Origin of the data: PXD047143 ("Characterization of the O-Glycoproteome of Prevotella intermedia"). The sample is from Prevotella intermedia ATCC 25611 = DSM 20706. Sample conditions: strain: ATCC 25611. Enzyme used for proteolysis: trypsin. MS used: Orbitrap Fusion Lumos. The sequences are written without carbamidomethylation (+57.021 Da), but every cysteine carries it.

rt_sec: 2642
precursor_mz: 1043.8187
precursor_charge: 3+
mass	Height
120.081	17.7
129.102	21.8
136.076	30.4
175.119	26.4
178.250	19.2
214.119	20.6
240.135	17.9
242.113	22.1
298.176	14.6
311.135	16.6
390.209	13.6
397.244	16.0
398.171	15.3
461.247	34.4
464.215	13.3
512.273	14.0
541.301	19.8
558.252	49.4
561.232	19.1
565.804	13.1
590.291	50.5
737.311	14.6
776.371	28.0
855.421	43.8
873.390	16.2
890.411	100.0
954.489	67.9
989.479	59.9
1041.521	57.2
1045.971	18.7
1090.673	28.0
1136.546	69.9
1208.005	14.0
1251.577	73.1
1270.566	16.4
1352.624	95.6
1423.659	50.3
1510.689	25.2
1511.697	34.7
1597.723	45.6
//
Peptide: DAQKDPTVVSPGSSYSSATDFVNWEATNR (0.99)
Modifications: none; Mass error: +0.6 ppm; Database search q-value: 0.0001; Neutral mass: 3128.434 Da; Residues the ladder does not order: D1-D5, P6-V8, P11-Y15, T27-N28
Ions assigned:
- y1 +R, 175.119
- y3 +TN, 390.209
- y4 +A, 461.247
- y5 +E, 590.291
- y6 +W, 776.371
- y7 +N, 890.411
- y8 +V, 989.479
- y9 +F, 1136.546
- y10 +D, 1251.577
- y11 +T, 1352.624
- y12 +A, 1423.659
- y13 +S, 1510.689
- y14 +S, 1597.723
- b5, 558.252
- b8 +PTV, 855.421
- b9 +V, 954.489
- b10 +S, 1041.521
- y7-NH3, 873.390
- int. VN, 214.119
- int. SPG, 242.113
- int. PTV, 298.176
- int. PTVV, 397.244
- Imm-F, 120.081
- Imm-Y, 136.076
- y13 isotope, 1511.697